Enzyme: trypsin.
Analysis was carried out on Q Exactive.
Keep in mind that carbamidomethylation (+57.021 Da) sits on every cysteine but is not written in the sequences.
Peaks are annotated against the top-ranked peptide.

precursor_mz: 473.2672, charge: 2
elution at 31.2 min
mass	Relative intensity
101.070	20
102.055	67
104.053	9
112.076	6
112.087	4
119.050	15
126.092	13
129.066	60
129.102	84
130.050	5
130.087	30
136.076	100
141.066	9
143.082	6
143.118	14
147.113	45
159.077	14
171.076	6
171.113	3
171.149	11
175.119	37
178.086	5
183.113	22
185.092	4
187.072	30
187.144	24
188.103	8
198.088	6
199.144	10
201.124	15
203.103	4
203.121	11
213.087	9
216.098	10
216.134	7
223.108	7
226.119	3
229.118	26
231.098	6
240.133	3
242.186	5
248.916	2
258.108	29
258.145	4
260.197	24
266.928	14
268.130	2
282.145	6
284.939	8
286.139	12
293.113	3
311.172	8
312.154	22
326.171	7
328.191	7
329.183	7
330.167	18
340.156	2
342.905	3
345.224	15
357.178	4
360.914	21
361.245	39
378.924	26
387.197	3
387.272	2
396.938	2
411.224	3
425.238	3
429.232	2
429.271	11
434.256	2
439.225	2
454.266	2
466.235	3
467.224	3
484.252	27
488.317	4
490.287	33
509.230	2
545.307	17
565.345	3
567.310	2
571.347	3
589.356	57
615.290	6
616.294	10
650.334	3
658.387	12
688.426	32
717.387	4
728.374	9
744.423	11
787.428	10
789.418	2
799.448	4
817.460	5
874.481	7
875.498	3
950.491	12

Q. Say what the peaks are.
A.
mz,ion
101.070,a2
102.055,immonium E
129.066,b2
129.102,y1-H2O
130.087,y1-NH3
147.113,y1
242.186,y2-H2O
258.108,b3
260.197,y2
268.130,int. GEV-H2O
286.139,int. GEV
312.154,int. VET-H2O
330.167,int. VET
357.178,b4
361.245,y3
429.232,y8-NH3++
490.287,y4
571.347,y5-H2O
589.356,y5
688.426,y6
817.460,y7
874.481,y8

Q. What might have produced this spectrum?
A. AGEVVETLK 90%; else AGEVVETIK 10%
Leucine and isoleucine cannot be told apart here.
Likely also present: NTLMPPDR, charge 2, m/z 472.24; its peaks: y1 175.119, b2 216.098, b3 329.183, y3 387.197, y4 484.252, y5 615.290, y6 728.374